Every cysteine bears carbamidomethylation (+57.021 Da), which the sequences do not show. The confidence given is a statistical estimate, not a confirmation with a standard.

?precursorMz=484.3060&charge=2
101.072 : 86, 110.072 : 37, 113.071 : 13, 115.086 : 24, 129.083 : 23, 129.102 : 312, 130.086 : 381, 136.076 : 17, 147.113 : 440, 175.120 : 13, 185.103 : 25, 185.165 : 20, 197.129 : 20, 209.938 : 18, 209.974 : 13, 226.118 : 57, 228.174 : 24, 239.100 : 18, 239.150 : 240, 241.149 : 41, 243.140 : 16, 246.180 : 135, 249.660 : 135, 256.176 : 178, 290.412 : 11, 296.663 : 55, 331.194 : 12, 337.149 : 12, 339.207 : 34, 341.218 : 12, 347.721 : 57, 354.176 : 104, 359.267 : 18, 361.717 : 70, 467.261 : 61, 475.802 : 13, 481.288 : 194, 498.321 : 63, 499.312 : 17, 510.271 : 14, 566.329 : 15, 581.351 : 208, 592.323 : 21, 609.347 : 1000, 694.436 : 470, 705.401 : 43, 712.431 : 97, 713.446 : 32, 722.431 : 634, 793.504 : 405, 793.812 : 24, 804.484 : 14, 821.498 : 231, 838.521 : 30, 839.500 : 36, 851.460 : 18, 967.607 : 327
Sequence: VRPQQLVK, 99%
Modified residues: none | Elemental formula: C43H78N14O11 | Error: -0.0 ppm | Cleavages seen: 5 of 7 | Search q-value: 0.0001 | Observed mass: 966.597 Da
Fragment assignments:
* 101.07 = imm. Q
* 129.10 = y1-H2O
* 130.09 = y1-NH3
* 147.11 = y1
* 226.12 = internal-PQ
* 239.15 = b2-NH3
* 241.15 = b4^2
* 246.18 = y2
* 256.18 = b2
* 296.66 = b5-NH3^2
* 341.22 = internal-QLV
* 354.18 = internal-PQQ
* 359.27 = y3
* 361.72 = b6^2
* 467.26 = internal-PQQL
* 481.29 = b4
* 566.33 = internal-PQQLV
* 581.35 = a5
* 592.32 = b5-NH3
* 609.35 = b5
* 694.44 = a6
* 705.40 = b6-NH3
* 712.43 = y6
* 722.43 = b6
* 793.50 = a7
* 821.50 = b7
* 967.61 = parent

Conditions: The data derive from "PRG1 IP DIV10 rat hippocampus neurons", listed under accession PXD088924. Source organism: Rattus norvegicus. Sample conditions: material: primary hippocampal neurons, immunoprecipitate; time: 10 days in vitro. Protein cleavage by trypsin. The mass spectrometer used for acquisition was Q Exactive HF-X. The software merged each recognised isotope cluster into one peak at charge 1.